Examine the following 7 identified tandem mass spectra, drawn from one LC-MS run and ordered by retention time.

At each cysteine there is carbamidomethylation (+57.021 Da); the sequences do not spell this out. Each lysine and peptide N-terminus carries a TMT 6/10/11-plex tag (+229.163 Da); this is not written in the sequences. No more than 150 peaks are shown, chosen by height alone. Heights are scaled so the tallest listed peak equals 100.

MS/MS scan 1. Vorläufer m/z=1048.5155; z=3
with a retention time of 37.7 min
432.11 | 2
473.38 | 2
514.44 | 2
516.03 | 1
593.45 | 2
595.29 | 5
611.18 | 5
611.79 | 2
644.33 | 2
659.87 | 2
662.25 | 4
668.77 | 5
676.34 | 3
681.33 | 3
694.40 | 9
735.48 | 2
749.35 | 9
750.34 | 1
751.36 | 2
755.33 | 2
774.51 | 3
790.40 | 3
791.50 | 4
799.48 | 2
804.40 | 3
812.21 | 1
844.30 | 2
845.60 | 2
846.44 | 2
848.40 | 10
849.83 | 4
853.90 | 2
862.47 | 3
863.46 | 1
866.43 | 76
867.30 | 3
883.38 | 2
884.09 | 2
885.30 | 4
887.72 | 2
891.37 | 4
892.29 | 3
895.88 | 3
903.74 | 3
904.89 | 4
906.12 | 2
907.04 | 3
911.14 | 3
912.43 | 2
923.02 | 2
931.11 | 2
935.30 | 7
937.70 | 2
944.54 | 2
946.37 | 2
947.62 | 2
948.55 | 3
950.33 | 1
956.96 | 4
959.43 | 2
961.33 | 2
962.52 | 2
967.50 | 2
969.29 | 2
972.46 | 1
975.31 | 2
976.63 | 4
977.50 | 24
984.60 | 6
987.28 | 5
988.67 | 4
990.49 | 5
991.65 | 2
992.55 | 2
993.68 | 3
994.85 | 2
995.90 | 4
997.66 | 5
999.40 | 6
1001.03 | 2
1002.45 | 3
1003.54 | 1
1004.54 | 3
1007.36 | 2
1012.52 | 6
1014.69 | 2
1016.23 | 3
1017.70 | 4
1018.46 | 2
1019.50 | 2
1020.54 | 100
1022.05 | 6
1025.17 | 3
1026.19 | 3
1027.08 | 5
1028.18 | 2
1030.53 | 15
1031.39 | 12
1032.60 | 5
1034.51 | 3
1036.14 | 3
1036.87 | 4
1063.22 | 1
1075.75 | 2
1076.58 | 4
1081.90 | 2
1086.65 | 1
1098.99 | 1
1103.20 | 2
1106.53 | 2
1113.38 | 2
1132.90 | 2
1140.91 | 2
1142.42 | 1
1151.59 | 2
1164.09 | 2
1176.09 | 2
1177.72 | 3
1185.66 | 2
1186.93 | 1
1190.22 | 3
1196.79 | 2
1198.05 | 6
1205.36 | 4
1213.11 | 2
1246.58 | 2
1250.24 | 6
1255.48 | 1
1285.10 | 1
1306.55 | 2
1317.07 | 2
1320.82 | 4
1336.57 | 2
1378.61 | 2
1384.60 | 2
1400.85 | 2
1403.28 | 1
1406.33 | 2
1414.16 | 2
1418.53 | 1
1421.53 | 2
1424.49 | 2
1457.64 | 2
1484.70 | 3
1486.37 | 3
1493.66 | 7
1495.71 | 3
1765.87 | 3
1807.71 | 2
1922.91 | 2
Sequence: DTTSDKDDSLGSQQTNEQCAQK (fairly confident)
Molecular formula: C118[13C]12H214N33[15N]3O51S | Mass error: -1.5 ppm | Explained intensity: 16% | Bond coverage: 7 of 21 | Species: Homo sapiens
Fragment ions: 749.35 = b5 | 750.34 = b5+i | 804.40 = y12(2+) | 866.43 = y19(3+) | 1076.58 = b16(2+) | 1320.82 = b20(2+) | 1384.60 = b21(2+) | 1922.91 = y15

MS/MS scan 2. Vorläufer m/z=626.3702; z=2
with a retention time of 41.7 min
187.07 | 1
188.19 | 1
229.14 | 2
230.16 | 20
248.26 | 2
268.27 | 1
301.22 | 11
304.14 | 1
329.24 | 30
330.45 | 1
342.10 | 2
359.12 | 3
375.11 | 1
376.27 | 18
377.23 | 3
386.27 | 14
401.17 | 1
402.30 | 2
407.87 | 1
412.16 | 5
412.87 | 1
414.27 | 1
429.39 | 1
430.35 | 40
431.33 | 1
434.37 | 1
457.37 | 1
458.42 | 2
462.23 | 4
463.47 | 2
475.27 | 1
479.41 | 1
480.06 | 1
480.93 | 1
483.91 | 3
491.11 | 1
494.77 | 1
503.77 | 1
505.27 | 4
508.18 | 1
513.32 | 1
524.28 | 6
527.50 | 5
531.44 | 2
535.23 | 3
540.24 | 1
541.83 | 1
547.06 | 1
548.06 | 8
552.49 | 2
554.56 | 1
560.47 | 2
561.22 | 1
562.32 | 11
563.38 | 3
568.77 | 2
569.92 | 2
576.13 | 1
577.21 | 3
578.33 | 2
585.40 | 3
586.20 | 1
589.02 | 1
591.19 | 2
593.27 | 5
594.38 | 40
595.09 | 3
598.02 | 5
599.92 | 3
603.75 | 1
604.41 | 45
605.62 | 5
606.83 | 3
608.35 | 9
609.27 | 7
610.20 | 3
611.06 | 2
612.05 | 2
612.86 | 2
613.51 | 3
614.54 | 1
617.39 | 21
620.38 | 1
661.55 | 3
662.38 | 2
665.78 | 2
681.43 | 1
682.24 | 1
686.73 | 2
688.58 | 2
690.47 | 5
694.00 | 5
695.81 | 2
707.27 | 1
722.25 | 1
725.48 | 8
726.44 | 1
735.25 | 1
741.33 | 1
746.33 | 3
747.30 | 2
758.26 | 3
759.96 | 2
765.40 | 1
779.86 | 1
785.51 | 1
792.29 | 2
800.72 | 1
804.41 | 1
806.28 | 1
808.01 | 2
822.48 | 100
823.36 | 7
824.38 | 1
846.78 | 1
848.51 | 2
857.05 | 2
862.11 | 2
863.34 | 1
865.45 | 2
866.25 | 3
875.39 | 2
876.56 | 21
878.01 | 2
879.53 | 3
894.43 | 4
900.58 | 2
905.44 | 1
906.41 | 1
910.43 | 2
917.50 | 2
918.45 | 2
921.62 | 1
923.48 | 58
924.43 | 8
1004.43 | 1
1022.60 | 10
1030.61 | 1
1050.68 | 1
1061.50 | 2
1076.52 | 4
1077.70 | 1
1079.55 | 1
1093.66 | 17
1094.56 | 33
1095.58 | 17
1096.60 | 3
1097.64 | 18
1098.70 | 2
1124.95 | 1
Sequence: VTPYGEK (confident)
Molecular formula: C52[13C]8H96N10[15N]2O16 | Mass error: -1.4 ppm | Explained intensity: 44% | Bond coverage: 6 of 6 | Species: Homo sapiens
Fragment ions: 301.22 = a1 | 329.24 = b1 | 376.27 = y1 | 377.23 = y1+i | 430.35 = b2 | 431.33 = b2+i | 462.23 = y6(2+) | 505.27 = y2 | 527.50 = b3 | 562.32 = y3 | 563.38 = y3+i | 617.39 = precursor-H2O(2+) | 690.47 = b4 | 725.48 = y4 | 726.44 = y4+i | 822.48 = y5 | 823.36 = y5+i | 876.56 = b6 | 923.48 = y6 | 924.43 = y6+i

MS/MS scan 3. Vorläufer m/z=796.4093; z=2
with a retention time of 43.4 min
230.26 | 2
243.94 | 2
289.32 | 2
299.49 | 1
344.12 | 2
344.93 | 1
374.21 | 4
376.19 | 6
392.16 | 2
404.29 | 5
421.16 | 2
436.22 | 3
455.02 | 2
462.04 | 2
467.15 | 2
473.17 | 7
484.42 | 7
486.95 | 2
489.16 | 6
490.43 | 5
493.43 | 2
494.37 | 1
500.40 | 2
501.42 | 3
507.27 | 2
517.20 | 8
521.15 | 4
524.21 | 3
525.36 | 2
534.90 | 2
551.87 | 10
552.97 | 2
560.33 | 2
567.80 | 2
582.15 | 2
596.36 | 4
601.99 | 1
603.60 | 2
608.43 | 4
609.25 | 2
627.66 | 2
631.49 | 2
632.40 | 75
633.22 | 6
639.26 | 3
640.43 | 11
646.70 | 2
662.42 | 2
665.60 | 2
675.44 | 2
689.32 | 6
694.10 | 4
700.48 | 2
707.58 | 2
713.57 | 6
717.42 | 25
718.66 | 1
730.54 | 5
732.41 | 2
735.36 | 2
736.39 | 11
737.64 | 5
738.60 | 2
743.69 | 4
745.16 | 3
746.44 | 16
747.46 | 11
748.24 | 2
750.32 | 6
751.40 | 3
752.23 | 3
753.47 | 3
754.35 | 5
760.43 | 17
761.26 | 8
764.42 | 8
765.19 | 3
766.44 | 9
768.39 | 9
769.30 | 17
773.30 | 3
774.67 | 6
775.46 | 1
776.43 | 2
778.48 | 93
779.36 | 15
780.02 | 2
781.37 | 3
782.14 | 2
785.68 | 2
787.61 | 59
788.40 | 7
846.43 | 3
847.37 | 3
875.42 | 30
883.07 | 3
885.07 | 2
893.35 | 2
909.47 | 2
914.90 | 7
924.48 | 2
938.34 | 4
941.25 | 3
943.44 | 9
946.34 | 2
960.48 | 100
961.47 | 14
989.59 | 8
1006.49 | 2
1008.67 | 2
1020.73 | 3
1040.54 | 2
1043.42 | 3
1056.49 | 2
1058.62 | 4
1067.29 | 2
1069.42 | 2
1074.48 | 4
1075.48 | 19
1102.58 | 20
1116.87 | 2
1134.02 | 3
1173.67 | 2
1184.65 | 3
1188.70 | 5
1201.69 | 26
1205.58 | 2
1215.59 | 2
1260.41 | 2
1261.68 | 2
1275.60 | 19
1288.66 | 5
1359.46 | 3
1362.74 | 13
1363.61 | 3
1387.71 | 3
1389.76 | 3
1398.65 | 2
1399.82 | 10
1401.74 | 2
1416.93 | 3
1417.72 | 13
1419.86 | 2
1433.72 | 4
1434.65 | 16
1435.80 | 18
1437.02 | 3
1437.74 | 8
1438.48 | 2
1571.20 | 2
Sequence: SSIDNENLVSER (confident)
Molecular formula: C62[13C]4H111N18[15N]O26 | Mass error: -0.7 ppm | Explained intensity: 45% | Bond coverage: 11 of 11 | Species: Homo sapiens
Fragment ions: 289.32 = a1 | 374.21 = y3-NH3 | 376.19 = a2 | 404.29 = b2 | 632.40 = b4 | 633.22 = b4+i | 717.42 = y6 | 746.44 = b5 | 787.61 = precursor-H2O(2+) | 846.43 = y7 | 875.42 = b6 | 943.44 = y8-NH3 | 960.48 = y8 | 961.47 = y8+i | 989.59 = b7 | 1075.48 = y9 | 1102.58 = b8 | 1184.65 = b9-NH3 | 1188.70 = y10 | 1201.69 = b9 | 1275.60 = y11 | 1288.66 = b10 | 1389.76 = a11 | 1399.82 = b11-H2O | 1417.72 = b11

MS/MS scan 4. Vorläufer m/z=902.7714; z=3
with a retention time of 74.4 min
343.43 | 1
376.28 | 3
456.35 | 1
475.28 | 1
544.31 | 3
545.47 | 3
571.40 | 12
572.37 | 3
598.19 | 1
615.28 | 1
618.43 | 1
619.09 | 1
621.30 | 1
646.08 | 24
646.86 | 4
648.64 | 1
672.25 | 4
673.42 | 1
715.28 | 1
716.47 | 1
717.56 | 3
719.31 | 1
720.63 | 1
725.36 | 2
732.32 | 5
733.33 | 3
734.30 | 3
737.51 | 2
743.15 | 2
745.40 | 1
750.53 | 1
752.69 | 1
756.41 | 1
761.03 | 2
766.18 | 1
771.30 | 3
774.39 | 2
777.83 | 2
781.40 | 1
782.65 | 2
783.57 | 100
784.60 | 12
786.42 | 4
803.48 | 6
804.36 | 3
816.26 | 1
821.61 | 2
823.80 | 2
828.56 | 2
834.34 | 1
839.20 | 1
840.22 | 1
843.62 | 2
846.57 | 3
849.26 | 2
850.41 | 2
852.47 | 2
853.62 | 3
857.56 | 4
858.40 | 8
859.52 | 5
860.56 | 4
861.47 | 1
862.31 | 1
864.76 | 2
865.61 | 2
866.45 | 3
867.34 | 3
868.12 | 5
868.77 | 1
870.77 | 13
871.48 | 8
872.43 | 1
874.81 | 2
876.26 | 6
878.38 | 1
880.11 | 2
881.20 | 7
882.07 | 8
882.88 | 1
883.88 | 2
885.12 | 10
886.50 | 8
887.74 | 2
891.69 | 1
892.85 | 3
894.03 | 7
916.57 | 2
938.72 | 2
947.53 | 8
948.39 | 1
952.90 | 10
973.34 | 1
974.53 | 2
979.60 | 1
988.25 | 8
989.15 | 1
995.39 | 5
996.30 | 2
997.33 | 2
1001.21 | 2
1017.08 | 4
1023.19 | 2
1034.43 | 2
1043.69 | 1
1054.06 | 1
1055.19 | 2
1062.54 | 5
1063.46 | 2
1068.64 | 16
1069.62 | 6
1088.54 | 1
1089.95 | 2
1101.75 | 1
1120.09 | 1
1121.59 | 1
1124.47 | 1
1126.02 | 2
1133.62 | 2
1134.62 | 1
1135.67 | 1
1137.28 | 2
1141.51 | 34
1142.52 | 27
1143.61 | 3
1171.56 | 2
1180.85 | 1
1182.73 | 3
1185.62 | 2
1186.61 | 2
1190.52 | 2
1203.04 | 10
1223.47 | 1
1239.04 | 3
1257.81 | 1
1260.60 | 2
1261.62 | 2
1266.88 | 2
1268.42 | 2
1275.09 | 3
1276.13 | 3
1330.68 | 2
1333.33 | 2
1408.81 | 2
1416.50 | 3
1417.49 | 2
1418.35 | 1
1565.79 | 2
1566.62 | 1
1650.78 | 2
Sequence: LLDSKCDCDPAGIAGPCDAGR (confident)
Molecular formula: C105[13C]8H186N30[15N]2O38S3 | Mass error: -2.0 ppm | Explained intensity: 45% | Bond coverage: 8 of 20 | Species: Homo sapiens
Fragment ions: 571.40 = b3 or y12(2+) | 646.08 = b7(2+) | 732.32 = y7 | 783.57 = b9(2+) | 786.42 = y8-NH3 | 803.48 = y8 | 804.36 = y8+i | 846.57 = y16(2+) | 858.40 = b11-H2O(2+) | 952.90 = b13(2+) | 988.25 = b14(2+) | 1068.64 = y18(2+) | 1141.51 = y12 | 1142.52 = y12+i | 1182.73 = y20(2+) | 1203.04 = b18(2+) | 1416.50 = y14 | 1417.49 = y14+i

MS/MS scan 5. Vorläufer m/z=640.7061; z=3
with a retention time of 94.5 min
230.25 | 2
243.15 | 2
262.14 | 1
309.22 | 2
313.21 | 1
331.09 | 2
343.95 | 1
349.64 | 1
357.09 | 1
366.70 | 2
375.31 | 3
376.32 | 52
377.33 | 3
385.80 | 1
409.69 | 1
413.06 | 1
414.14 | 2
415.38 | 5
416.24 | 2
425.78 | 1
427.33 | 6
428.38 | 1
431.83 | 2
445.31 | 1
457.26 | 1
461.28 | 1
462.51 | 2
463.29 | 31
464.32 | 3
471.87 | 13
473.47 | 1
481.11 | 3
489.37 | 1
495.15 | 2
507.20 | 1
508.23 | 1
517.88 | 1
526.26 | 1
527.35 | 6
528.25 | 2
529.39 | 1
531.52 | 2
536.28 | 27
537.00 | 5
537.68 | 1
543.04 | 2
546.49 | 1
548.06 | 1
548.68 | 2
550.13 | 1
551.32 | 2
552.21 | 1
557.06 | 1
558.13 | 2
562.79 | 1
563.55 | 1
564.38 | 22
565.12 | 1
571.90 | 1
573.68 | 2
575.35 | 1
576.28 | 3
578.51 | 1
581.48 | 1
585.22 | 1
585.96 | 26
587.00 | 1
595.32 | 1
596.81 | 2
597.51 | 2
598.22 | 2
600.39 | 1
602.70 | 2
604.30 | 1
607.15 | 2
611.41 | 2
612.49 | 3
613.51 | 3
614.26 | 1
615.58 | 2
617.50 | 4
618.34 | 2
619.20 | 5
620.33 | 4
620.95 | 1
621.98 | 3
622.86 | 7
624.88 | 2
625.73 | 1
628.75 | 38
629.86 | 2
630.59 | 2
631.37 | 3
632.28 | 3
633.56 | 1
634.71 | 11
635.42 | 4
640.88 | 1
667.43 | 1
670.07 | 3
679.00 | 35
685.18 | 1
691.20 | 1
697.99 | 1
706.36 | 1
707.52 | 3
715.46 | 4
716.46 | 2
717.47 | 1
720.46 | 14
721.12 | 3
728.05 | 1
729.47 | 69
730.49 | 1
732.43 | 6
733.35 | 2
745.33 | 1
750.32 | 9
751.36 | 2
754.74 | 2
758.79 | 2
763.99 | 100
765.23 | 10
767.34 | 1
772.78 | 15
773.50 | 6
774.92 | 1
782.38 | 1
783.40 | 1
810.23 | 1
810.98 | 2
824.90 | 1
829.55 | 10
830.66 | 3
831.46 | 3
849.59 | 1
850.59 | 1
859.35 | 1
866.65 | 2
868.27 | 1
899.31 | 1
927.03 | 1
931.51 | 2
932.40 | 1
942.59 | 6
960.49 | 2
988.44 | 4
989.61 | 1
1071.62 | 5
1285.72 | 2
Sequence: GTQSLLLEVDATSK (confident)
Molecular formula: C78[13C]8H148N18[15N]2O28 | Mass error: -0.8 ppm | Explained intensity: 63% | Bond coverage: 8 of 13 | Species: Homo sapiens
Fragment ions: 376.32 = y1 | 377.33 = y1+i | 463.29 = y2 | 464.32 = y2+i | 471.87 = b7(2+) | 527.35 = b8-H2O(2+) | 536.28 = b8(2+) | 564.38 = y3 | 585.96 = b9(2+) | 635.42 = y4 | 679.00 = b11(2+) | 720.46 = b12-H2O(2+) | 729.47 = b12(2+) | 732.43 = y5-H2O | 733.35 = y5-H2O+i | 750.32 = y5 | 751.36 = y5+i | 763.99 = b13-H2O(2+) | 772.78 = b13(2+) | 829.55 = b6 | 830.66 = b6+i | 831.46 = y6-H2O | 942.59 = b7 | 960.49 = y7-H2O | 1071.62 = b8 | 1285.72 = b10

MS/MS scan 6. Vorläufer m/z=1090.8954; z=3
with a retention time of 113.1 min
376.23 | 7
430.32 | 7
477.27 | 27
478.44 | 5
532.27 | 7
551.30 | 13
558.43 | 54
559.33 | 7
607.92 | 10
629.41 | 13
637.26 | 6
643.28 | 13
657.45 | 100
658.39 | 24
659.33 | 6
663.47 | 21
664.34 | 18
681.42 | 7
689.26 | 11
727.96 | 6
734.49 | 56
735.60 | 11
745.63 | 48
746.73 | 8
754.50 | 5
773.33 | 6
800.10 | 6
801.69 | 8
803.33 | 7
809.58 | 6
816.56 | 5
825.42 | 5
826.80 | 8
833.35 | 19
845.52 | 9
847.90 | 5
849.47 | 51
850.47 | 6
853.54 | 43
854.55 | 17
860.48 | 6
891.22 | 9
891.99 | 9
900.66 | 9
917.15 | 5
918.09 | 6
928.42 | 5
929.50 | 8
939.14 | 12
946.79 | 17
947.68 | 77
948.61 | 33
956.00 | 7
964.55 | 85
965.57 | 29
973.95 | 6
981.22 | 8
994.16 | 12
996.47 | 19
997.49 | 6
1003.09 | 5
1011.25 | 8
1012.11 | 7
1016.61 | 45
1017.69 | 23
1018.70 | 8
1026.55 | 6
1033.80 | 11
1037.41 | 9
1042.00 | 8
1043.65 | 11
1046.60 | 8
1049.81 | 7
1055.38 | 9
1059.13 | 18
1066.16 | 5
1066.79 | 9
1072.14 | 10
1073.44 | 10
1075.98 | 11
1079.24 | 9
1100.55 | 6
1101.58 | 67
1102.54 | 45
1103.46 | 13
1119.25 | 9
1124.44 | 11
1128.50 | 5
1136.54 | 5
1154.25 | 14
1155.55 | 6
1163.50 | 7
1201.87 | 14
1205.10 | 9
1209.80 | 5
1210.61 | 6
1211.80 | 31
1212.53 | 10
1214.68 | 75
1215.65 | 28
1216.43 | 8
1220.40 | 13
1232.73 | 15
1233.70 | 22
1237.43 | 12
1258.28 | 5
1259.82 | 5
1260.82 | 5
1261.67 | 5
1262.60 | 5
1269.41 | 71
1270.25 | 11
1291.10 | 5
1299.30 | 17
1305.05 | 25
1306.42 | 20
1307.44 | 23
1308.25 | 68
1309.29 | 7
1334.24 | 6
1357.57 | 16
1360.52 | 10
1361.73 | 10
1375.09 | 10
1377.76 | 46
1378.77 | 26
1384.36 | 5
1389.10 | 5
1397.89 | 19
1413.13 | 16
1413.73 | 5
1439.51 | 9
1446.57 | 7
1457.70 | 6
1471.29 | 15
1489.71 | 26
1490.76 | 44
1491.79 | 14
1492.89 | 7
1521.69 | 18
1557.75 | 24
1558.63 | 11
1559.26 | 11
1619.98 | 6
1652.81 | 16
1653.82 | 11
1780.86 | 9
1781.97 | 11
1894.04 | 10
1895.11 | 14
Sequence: TVQVPVYSEQEYQLYLHDDAWTK (confident)
Molecular formula: C145[13C]8H226N32[15N]2O45 | Mass error: -0.2 ppm | Explained intensity: 56% | Bond coverage: 20 of 22 | Species: Homo sapiens
Fragment ions: 376.23 = y1 | 430.32 = b2 | 477.27 = y2 | 478.44 = y2+i | 551.30 = y7(2+) | 558.43 = b3 | 559.33 = b3+i | 629.41 = a4 | 657.45 = b4 | 658.39 = b4+i | 663.47 = y3 | 734.49 = y4 | 735.60 = y4+i | 745.63 = b11(2+) | 754.50 = b5 | 849.47 = y5 | 850.47 = y5+i | 853.54 = b6 | 854.55 = b6+i | 891.22 = b13(2+) | 947.68 = b14(2+) | 956.00 = y13(2+) | 964.55 = y6 | 965.57 = y6+i | 1016.61 = b7 | 1017.69 = b7+i | 1101.58 = y7 | 1102.54 = y7+i | 1119.25 = y16-H2O(2+) | 1154.25 = b17(2+) | 1209.80 = y17(2+) | 1211.80 = b18(2+) | 1214.68 = y8 | 1232.73 = b9 | 1269.41 = b19(2+) | 1377.76 = y9 | 1378.77 = y9+i | 1397.89 = b21(2+) | 1489.71 = b11 | 1490.76 = y10 | 1491.79 = y10+i | 1652.81 = b12 | 1653.82 = b12+i | 1780.86 = b13 | 1894.04 = b14 | 1895.11 = b14+i

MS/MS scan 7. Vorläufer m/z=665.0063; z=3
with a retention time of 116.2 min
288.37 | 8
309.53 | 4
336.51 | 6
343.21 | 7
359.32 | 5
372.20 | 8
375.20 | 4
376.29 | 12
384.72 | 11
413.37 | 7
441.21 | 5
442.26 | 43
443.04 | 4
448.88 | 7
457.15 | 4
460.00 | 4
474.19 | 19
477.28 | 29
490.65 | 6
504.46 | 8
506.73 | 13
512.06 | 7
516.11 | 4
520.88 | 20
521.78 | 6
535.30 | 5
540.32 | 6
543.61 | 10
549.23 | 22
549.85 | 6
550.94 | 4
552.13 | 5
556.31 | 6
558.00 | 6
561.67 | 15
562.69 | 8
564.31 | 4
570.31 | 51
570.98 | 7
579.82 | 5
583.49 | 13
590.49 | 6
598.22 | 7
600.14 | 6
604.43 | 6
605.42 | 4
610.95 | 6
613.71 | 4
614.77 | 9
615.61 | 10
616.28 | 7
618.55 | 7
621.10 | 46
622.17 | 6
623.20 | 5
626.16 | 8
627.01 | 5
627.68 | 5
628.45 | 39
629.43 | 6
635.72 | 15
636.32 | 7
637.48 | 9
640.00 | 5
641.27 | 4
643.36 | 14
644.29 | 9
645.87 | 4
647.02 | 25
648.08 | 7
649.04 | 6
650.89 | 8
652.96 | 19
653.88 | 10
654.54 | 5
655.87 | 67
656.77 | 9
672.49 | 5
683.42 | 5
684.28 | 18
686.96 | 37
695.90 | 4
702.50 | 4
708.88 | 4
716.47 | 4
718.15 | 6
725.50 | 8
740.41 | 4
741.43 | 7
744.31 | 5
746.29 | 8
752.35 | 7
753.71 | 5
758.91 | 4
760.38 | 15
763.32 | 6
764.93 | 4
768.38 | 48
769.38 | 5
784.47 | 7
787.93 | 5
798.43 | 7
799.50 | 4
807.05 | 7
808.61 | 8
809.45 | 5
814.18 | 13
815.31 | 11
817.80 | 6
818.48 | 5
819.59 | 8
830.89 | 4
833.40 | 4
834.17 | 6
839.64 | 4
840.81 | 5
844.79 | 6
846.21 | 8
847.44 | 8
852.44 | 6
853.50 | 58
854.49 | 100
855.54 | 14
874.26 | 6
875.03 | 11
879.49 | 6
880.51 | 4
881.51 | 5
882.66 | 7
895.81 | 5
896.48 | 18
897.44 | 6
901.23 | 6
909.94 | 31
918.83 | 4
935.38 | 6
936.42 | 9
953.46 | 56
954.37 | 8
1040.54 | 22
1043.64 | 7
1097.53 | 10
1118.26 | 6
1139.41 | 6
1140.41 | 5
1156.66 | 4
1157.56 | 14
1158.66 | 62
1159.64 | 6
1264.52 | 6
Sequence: IVPEGEWGQFM(ox)DALR (confident)
Molecular formula: C87[13C]4H138N21[15N]O26S | Mass error: -0.4 ppm | Explained intensity: 41% | Bond coverage: 12 of 14 | Species: Homo sapiens
Fragment ions: 343.21 = b1 | 359.32 = y3 | 384.72 = y6(2+) | 442.26 = b2 | 474.19 = y4 | 477.28 = y8(2+) | 520.88 = b7(2+) | 549.23 = b8(2+) | 570.31 = y9(2+) | 621.10 = y5 | 622.17 = y5+i | 686.96 = b10(2+) | 725.50 = b5 | 760.38 = b11(2+) | 768.38 = y6 | 769.38 = y6+i | 853.50 = b13(2+) | 854.49 = b6 | 855.54 = b6+i | 896.48 = y7 | 897.44 = y7+i | 909.94 = b14(2+) | 936.42 = y8-NH3 | 953.46 = y8 | 954.37 = y8+i | 1040.54 = b7 | 1097.53 = b8

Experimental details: Source species: Homo sapiens. The sample: fraction: 5. The peptides result from digestion with trypsin. The spectra come from Orbitrap Fusion Lumos, and fragmentation was by CID. Low-resolution MS/MS; allow 0.5 m/z on fragment masses.